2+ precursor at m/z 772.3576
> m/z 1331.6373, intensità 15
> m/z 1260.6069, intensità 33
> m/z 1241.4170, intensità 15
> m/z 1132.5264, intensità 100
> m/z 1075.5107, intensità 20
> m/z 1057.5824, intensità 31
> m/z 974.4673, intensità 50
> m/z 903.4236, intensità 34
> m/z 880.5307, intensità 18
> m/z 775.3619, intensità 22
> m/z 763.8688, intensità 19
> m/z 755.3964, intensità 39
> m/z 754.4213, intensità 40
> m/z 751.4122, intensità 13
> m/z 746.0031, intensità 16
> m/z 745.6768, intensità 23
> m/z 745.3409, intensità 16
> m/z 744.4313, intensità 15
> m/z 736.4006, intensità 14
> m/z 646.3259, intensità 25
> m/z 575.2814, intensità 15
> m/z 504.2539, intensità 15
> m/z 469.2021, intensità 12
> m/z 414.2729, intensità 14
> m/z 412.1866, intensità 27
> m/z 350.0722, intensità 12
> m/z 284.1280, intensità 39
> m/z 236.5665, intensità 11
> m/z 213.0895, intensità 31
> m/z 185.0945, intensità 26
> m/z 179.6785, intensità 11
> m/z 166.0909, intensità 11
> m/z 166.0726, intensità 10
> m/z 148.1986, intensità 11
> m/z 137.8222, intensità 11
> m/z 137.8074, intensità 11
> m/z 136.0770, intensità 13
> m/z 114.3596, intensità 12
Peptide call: DPAQGTAQEAAEEAR (near certain, 99%)
Elemental formula: C61H98N20O27
Matched intensity: 55%
Cleavages seen: 10 of 14
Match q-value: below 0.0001
Organism: Acididesulfobacillus acetoxydans
Order taken from the database: D1-P2, E12-R15
Fragment matches:
a2	185.0945
b2	213.0895
b3	284.1280
b4	412.1866
b5	469.2021
y4	504.2539
y5	575.2814
y6	646.3259
y7	775.3619
y8	903.4236
y9	974.4673
y10	1075.5107
y11	1132.5264
y12	1260.6069
y13	1331.6373

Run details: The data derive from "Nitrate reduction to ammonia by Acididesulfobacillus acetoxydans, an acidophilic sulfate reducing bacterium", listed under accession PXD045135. Sample species: Acididesulfobacillus acetoxydans. Experimental condition: strain: DSM 29876; material: cells; medium: anoxic basal medium with glycerol and yeast extract; time: mid-exponential phase; treatment: sulfate as electron acceptor (20 mM sulfate). Protease used: trypsin. Instrument: Orbitrap Exploris 480; fragmentation: HCD.